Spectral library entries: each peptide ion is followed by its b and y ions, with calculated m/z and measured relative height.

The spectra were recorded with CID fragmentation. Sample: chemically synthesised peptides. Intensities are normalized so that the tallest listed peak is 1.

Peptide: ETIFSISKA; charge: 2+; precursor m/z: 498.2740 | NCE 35
x=218.150 relInt=0.152 id=y2;
x=231.098 relInt=0.064 id=b2;
x=253.153 relInt=0.003 id=y5 2+;
x=305.182 relInt=1.000 id=y3;
x=344.182 relInt=0.040 id=b3;
x=383.229 relInt=0.096 id=y7 2+;
x=418.266 relInt=0.405 id=y4;
x=433.753 relInt=0.015 id=y8 2+;
x=453.750 relInt=0.668 id=b8 2+;
x=491.250 relInt=0.040 id=b4;
x=505.298 relInt=0.755 id=y5;
x=578.282 relInt=0.032 id=b5;
x=652.366 relInt=0.603 id=y6;
x=691.366 relInt=0.083 id=b6;
x=765.451 relInt=0.182 id=y7;
x=778.398 relInt=0.094 id=b7;
x=906.493 relInt=0.040 id=b8

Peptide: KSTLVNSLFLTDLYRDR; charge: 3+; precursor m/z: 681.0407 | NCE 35
x=216.134 relInt=0.012 id=b2;
x=223.627 relInt=0.001 id=y3 2+;
x=265.171 relInt=0.002 id=b5 2+;
x=290.146 relInt=0.006 id=y2;
x=305.159 relInt=0.002 id=y4 2+;
x=317.182 relInt=0.004 id=b3;
x=322.192 relInt=0.002 id=b6 2+;
x=361.701 relInt=0.106 id=y5 2+;
x=419.214 relInt=0.009 id=y6 2+;
x=422.250 relInt=0.002 id=b8 2+;
x=430.266 relInt=0.013 id=b4;
x=446.247 relInt=0.004 id=y3;
x=469.738 relInt=0.010 id=y7 2+;
x=526.280 relInt=0.014 id=y8 2+;
x=529.334 relInt=0.031 id=b5;
x=552.327 relInt=0.004 id=b10 2+;
x=599.814 relInt=0.017 id=y9 2+;
x=602.850 relInt=0.005 id=b11 2+;
x=609.310 relInt=0.010 id=y4;
x=643.377 relInt=0.012 id=b6;
x=656.356 relInt=0.035 id=y10 2+;
x=660.364 relInt=0.028 id=b12 2+;
x=699.872 relInt=0.077 id=y11 2+;
x=722.394 relInt=0.056 id=y5;
x=730.409 relInt=0.008 id=b7;
x=756.894 relInt=0.413 id=y12 2+;
x=798.438 relInt=0.013 id=b14 2+;
x=806.428 relInt=0.265 id=y13 2+;
x=837.421 relInt=0.010 id=y6;
x=843.493 relInt=0.013 id=b8;
x=862.970 relInt=0.353 id=y14 2+;
x=876.488 relInt=0.014 id=b15 2+;
x=913.494 relInt=0.949 id=y15 2+;
x=934.002 relInt=0.308 id=b16 2+;
x=938.469 relInt=0.008 id=y7;
x=957.010 relInt=1.000 id=y16 2+;
x=990.562 relInt=0.015 id=b9;
x=1051.553 relInt=0.004 id=y8;
x=1103.646 relInt=0.006 id=b10;
x=1198.621 relInt=0.003 id=y9;
x=1204.694 relInt=0.003 id=b11;
x=1311.706 relInt=0.001 id=y10;
x=1319.721 relInt=0.026 id=b12;
x=1398.738 relInt=0.001 id=y11;
x=1432.805 relInt=0.001 id=b13;
x=1512.781 relInt=0.001 id=y12;
x=1595.868 relInt=0.001 id=b14;
x=1724.933 relInt=0.001 id=y14;
x=1751.969 relInt=0.001 id=b15

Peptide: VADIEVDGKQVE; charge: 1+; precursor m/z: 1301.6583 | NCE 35
x=375.187 relInt=0.003 id=y3;
x=399.224 relInt=0.004 id=b4;
x=503.282 relInt=0.021 id=y4;
x=528.266 relInt=0.140 id=b5;
x=560.304 relInt=0.159 id=y5;
x=627.335 relInt=0.251 id=b6;
x=675.331 relInt=0.104 id=y6;
x=742.362 relInt=0.114 id=b7;
x=774.399 relInt=0.075 id=y7;
x=799.383 relInt=0.087 id=b8;
x=903.442 relInt=0.052 id=y8;
x=927.478 relInt=0.277 id=b9;
x=1016.526 relInt=0.225 id=y9;
x=1055.537 relInt=0.616 id=b10;
x=1131.553 relInt=0.073 id=y10;
x=1154.605 relInt=1.000 id=b11;
x=1202.590 relInt=0.008 id=y11

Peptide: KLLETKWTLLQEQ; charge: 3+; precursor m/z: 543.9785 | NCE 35
x=178.139 relInt=0.001 id=b3 2+;
x=242.186 relInt=0.011 id=b2;
x=276.119 relInt=0.076 id=y2;
x=293.184 relInt=0.001 id=b5 2+;
x=355.270 relInt=0.023 id=b3;
x=357.231 relInt=0.028 id=b6 2+;
x=404.178 relInt=0.105 id=y3;
x=450.271 relInt=0.026 id=b7 2+;
x=484.313 relInt=0.036 id=b4;
x=500.795 relInt=0.091 id=b8 2+;
x=517.262 relInt=0.082 id=y4;
x=523.287 relInt=0.011 id=y8 2+;
x=557.337 relInt=0.101 id=b9 2+;
x=573.811 relInt=0.005 id=y9 2+;
x=585.361 relInt=0.053 id=b5;
x=613.879 relInt=0.354 id=b10 2+;
x=630.346 relInt=0.051 id=y5;
x=638.333 relInt=0.003 id=y10 2+;
x=677.908 relInt=0.700 id=b11 2+;
x=694.875 relInt=0.007 id=y11 2+;
x=713.456 relInt=0.012 id=b6;
x=731.393 relInt=0.011 id=y6;
x=742.430 relInt=1.000 id=b12 2+;
x=751.417 relInt=0.044 id=y12 2+;
x=899.535 relInt=0.012 id=b7;
x=917.473 relInt=0.011 id=y7;
x=1000.583 relInt=0.009 id=b8;
x=1045.568 relInt=0.001 id=y8;
x=1113.667 relInt=0.003 id=b9;
x=1226.751 relInt=0.002 id=b10

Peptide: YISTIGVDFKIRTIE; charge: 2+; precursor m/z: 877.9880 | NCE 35
x=261.145 relInt=0.002 id=y2;
x=277.155 relInt=0.053 id=b2;
x=362.192 relInt=0.003 id=y3;
x=364.187 relInt=0.018 id=b3;
x=453.774 relInt=0.011 id=y7 2+;
x=465.234 relInt=0.044 id=b4;
x=511.287 relInt=0.012 id=y8 2+;
x=518.293 relInt=0.187 id=y4;
x=578.318 relInt=0.054 id=b5;
x=589.332 relInt=0.059 id=y10 2+;
x=619.345 relInt=0.007 id=b11 2+;
x=631.377 relInt=0.190 id=y5;
x=635.340 relInt=0.016 id=b6;
x=645.874 relInt=0.046 id=y11 2+;
x=696.398 relInt=0.119 id=y12 2+;
x=697.396 relInt=0.121 id=b12 2+;
x=734.408 relInt=0.043 id=b7;
x=739.914 relInt=0.559 id=y13 2+;
x=747.919 relInt=0.129 id=b13 2+;
x=759.472 relInt=0.236 id=y6;
x=796.456 relInt=0.066 id=y14 2+;
x=804.461 relInt=0.390 id=b14 2+;
x=849.435 relInt=0.101 id=b8;
x=906.541 relInt=0.463 id=y7;
x=996.504 relInt=0.023 id=b9;
x=1021.568 relInt=0.438 id=y8;
x=1120.636 relInt=0.159 id=y9;
x=1124.599 relInt=0.031 id=b10;
x=1177.658 relInt=1.000 id=y10;
x=1237.683 relInt=0.135 id=b11;
x=1290.742 relInt=0.138 id=y11;
x=1391.789 relInt=0.045 id=y12;
x=1393.784 relInt=0.024 id=b12;
x=1478.821 relInt=0.146 id=y13;
x=1494.832 relInt=0.006 id=b13;
x=1607.916 relInt=0.003 id=b14

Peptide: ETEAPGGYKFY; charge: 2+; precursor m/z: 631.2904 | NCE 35
x=182.081 relInt=0.025 id=y1;
x=231.098 relInt=0.015 id=b2;
x=329.150 relInt=0.117 id=y2;
x=339.168 relInt=0.001 id=y5 2+;
x=360.140 relInt=0.032 id=b3;
x=416.205 relInt=0.205 id=y7 2+;
x=431.177 relInt=0.065 id=b4;
x=451.724 relInt=0.039 id=y8 2+;
x=457.245 relInt=0.106 id=y3;
x=467.219 relInt=0.003 id=b9 2+;
x=516.245 relInt=0.008 id=y9 2+;
x=528.230 relInt=0.006 id=b5;
x=540.753 relInt=0.103 id=b10 2+;
x=585.251 relInt=0.006 id=b6;
x=620.308 relInt=0.029 id=y4;
x=642.273 relInt=0.005 id=b7;
x=677.329 relInt=0.035 id=y5;
x=734.351 relInt=0.060 id=y6;
x=805.336 relInt=0.040 id=b8;
x=831.404 relInt=1.000 id=y7;
x=902.441 relInt=0.085 id=y8;
x=933.431 relInt=0.054 id=b9;
x=1031.483 relInt=0.040 id=y9;
x=1080.500 relInt=0.066 id=b10;
x=1132.531 relInt=0.001 id=y10